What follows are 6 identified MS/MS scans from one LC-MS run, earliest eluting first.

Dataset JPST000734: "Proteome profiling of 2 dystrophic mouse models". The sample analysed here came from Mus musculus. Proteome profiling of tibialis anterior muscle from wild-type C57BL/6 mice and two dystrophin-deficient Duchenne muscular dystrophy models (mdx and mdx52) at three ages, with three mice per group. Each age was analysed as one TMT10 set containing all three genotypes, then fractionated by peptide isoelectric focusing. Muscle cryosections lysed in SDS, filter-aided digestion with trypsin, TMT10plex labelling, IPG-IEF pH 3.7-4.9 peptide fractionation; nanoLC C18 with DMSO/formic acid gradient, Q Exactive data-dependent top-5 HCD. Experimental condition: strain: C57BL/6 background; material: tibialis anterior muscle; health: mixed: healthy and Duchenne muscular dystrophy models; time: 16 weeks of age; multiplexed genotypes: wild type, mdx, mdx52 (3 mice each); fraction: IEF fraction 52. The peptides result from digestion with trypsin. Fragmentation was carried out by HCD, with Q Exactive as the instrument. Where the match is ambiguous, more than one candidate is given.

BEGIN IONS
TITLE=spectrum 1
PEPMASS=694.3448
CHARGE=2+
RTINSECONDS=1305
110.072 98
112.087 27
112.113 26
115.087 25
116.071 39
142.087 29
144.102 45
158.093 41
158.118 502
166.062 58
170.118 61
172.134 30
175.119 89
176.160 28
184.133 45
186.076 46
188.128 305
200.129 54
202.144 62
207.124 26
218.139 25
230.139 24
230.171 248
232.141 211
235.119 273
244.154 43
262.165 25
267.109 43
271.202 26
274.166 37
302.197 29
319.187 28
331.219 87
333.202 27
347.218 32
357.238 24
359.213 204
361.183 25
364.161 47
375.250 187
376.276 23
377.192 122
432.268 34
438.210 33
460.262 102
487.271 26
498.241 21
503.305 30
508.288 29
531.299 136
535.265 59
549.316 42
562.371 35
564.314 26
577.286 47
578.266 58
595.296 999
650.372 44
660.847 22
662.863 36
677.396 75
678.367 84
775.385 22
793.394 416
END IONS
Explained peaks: 175.119 y1 +R, 232.141 y2 +G, 361.183 y3 +E, 498.241 y4 +H, 595.296 y5 +P, 359.213 b1 +[TMT6plex]-E, 460.262 b2 +T, 531.299 b3 +A, 678.367 b4 +F, 793.394 b5 +D, 158.093 y1-NH3, 577.286 y5-H2O, 578.266 y5-NH3, 775.385 b5-H2O, 331.219 a1, 432.268 a2, 503.305 a3, 650.372 a4, 207.124 PH-CO internal, 235.119 PH internal, 267.109 HE internal, 364.161 PHE internal, 110.072 immonium H, 112.087 immonium R-NH3, 230.171 intact tag
Candidate: [TMT6plex]-ETAFDPHEGR
Posterior probability: 0.99
Monoisotopic mass: 1386.6731 Da; Error: +1.4 ppm; Protein: Protein phosphatase 1 regulatory subunit 3A (Ppp1r3a, Q99MR9); Organism: Mus musculus

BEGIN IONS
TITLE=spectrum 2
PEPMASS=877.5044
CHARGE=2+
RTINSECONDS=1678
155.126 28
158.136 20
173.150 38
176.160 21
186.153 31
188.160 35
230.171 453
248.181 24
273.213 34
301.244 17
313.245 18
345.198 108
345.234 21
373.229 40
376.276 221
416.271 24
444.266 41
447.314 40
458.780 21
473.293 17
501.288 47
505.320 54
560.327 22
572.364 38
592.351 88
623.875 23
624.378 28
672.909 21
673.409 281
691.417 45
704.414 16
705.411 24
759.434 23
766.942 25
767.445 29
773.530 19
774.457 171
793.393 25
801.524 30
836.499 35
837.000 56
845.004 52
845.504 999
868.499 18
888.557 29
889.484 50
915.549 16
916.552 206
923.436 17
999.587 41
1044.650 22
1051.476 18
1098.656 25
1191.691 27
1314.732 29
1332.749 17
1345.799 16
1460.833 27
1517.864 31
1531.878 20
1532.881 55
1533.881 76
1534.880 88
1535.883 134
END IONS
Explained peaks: 376.276 y1 +K[TMT6plex], 505.320 y2 +E, 592.351 y3 +S, 691.417 y4 +V, 705.411 y8^2+, 345.198 b1 +[TMT6plex]-D, 444.266 b2 +V, 801.524 b3 +K[TMT6plex], 916.552 b4 +D, 458.780 b4^2+, 673.409 y4-H2O, 774.457 y5-CH4SO, 889.484 y6-CH4SO, 999.587 b5-CH4SO, 1098.656 b6-CH4SO, 1314.732 b8-CH4SO, 416.271 a2, 773.530 a3, 888.557 a4, 845.504 parent-CH4SO^2+, 868.499 parent-H2O^2+, 572.364 VK[TMT6plex]D internal, 230.171 intact tag
Candidate: [TMT6plex]-DVK[TMT6plex]DM[Oxidation]VSEK[TMT6plex]
Posterior probability: 0.99
Monoisotopic mass: 1752.9900 Da; Error: +2.4 ppm; Protein: Nebulin (Neb, A0A571BF58); Organism: Mus musculus

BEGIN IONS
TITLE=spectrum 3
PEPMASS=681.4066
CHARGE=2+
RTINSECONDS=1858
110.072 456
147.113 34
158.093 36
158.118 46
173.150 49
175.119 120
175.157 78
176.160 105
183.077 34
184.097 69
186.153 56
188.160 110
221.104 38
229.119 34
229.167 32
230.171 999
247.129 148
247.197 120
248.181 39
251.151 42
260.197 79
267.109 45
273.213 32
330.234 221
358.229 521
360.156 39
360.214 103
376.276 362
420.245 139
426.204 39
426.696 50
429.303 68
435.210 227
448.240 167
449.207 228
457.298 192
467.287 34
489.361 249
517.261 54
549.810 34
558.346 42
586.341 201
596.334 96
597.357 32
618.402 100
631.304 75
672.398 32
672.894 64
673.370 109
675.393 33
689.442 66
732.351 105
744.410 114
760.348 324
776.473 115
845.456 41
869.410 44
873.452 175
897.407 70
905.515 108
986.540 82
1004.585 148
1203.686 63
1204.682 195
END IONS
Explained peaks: 376.276 y1 +K[TMT6plex], 489.361 y2 +L, 618.402 y3 +E, 689.442 y4 +A, 776.473 y5 +S, 905.515 y6 +E, 1004.585 y7 +V, 358.229 b1 +[TMT6plex]-Q, 457.298 b2 +V, 586.341 b3 +E, 673.370 b4 +S, 744.410 b5 +A, 873.452 b6 +E, 986.540 b7 +L, 330.234 a1, 429.303 a2, 558.346 a3, 845.456 a6, 672.398 parent-H2O^2+, 672.894 parent-NH3^2+, 230.171 intact tag
Candidate: [TMT6plex]-QVESAELK[TMT6plex]
Posterior probability: 0.99
Monoisotopic mass: 1360.7968 Da; Error: +1.4 ppm; Protein: Mitotic spindle assembly checkpoint protein MAD1 (Mad1l1, Q9WTX8); Organism: Mus musculus

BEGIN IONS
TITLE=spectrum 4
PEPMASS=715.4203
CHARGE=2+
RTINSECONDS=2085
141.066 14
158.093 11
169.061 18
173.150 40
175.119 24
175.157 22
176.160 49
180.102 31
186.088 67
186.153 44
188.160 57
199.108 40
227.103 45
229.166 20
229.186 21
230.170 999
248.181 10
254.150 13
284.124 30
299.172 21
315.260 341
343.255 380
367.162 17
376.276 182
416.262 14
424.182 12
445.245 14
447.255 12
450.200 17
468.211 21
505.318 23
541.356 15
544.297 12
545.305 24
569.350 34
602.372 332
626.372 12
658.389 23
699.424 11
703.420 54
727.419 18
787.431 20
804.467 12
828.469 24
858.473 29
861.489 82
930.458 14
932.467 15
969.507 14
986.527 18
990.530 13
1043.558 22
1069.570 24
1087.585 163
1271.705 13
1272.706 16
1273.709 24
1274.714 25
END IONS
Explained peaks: 376.276 y1 +K[TMT6plex], 505.318 y2 +E, 602.372 y3 +P, 703.420 y4 +T, 804.467 y5 +T, 861.489 y6 +G, 990.530 y7 +E, 1087.585 y8 +P, 544.297 y8^2+, 343.255 b1 +[TMT6plex]-L, 569.350 b3 +PE, 626.372 b4 +G, 727.419 b5 +T, 828.469 b6 +T, 1069.570 y8-H2O, 315.260 a1, 541.356 a3, 699.424 a5, 199.108 TP internal, 227.103 PE internal, 284.124 PEG internal, 230.170 intact tag
Candidate: [TMT6plex]-LPEGTTPEK[TMT6plex]
Posterior probability: 0.99
Monoisotopic mass: 1428.8230 Da; Error: +2.1 ppm; Protein: Serotransferrin (Tf, Q921I1); Organism: Mus musculus

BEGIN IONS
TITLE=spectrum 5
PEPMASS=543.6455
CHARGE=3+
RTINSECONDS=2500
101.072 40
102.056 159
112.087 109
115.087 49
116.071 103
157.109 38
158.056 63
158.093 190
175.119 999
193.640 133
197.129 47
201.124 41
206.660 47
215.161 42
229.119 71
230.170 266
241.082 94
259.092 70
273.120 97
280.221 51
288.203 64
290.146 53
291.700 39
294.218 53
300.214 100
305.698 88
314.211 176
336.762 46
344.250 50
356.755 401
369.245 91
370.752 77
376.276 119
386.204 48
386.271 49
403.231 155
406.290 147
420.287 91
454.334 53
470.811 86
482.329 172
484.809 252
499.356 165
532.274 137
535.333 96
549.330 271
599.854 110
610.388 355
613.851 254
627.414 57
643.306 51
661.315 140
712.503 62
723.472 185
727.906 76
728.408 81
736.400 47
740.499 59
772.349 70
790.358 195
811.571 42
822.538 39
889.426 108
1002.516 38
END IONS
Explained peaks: 175.119 y1 +R, 290.146 y2 +D, 403.231 y3 +L, 532.274 y4 +E, 661.315 y5 +E, 790.358 y6 +E, 889.426 y7 +V, 1002.516 y8 +L, 386.271 b1 +[TMT6plex]-R, 193.640 b1^2+, 499.356 b2 +I, 627.414 b3 +Q, 314.211 b3^2+, 740.499 b4 +L, 370.752 b4^2+, 420.287 b5^2+ +V, 484.809 b6^2+ +E, 549.330 b7^2+ +E, 613.851 b8^2+ +E, 727.906 b10^2+ +LD, 157.109 y1-H2O, 158.093 y1-NH3, 273.120 y2-NH3, 386.204 y3-NH3, 643.306 y5-H2O, 772.349 y6-H2O, 482.329 b2-NH3, 610.388 b3-NH3, 305.698 b3-NH3^2+, 723.472 b4-NH3, 822.538 b5-NH3, 712.503 a4, 201.124 VE-CO internal, 229.119 VE internal, 241.082 EE-H2O internal, 259.092 EE internal, 101.072 immonium Q, 102.056 immonium E, 112.087 immonium R-NH3, 230.170 intact tag, 728.408 b10^2+ M+1
Candidate: [TMT6plex]-RIQLVEEELDR
Posterior probability: 0.99
Monoisotopic mass: 1627.9096 Da; Error: +3.1 ppm

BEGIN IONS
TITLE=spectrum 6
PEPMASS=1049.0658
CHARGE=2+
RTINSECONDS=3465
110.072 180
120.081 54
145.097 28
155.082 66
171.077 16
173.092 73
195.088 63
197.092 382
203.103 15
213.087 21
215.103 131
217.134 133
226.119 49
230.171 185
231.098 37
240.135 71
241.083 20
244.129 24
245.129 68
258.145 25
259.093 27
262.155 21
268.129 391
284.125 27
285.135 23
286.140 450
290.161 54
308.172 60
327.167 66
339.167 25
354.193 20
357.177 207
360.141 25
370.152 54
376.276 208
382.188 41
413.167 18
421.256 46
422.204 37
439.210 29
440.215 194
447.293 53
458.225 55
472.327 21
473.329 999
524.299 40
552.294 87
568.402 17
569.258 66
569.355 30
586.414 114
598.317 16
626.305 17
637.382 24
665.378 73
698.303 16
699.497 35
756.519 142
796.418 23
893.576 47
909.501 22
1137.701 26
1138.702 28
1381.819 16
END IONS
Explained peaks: 376.276 y1 +K[TMT6plex], 473.329 y2 +P, 586.414 y3 +L, 699.497 y4 +L, 756.519 y5 +G, 893.576 y6 +H, 1137.701 y8 +PF, 569.355 y8^2+, 1381.819 y10 +PF, 215.103 b2 +[Acetyl]-AT, 286.140 b3 +A, 357.177 b4 +A, 458.225 b5 +T, 568.402 y3-H2O, 197.092 b2-H2O, 268.129 b3-H2O, 339.167 b4-H2O, 440.215 b5-H2O, 569.258 b6-H2O, 698.303 b7-H2O, 258.145 a3, 145.097 TA-CO internal, 155.082 TA-H2O internal, 173.092 TA internal, 195.088 HG internal, 203.103 TE-CO internal, 213.087 TE-H2O internal, 217.134 PF-CO internal, 226.119 TAA-H2O internal, 231.098 TE internal, 241.083 EE-H2O internal, 244.129 TAA internal, 245.129 PF internal, 259.093 EE internal, 285.135 FH internal, 308.172 HGL internal, 360.141 TEE internal, 382.188 PFH internal, 421.256 HGLL internal, 439.210 PFHG internal, 552.294 PFHGL internal, 626.305 PFPFH internal, 665.378 PFHGLL internal, 110.072 immonium H, 120.081 immonium F, 230.171 intact tag, 1138.702 y8 M+1
Candidate: [Acetyl]-ATAATEEPFPFHGLLPK[TMT6plex]
Posterior probability: 0.99
Monoisotopic mass: 2096.1145 Da; Error: +1.2 ppm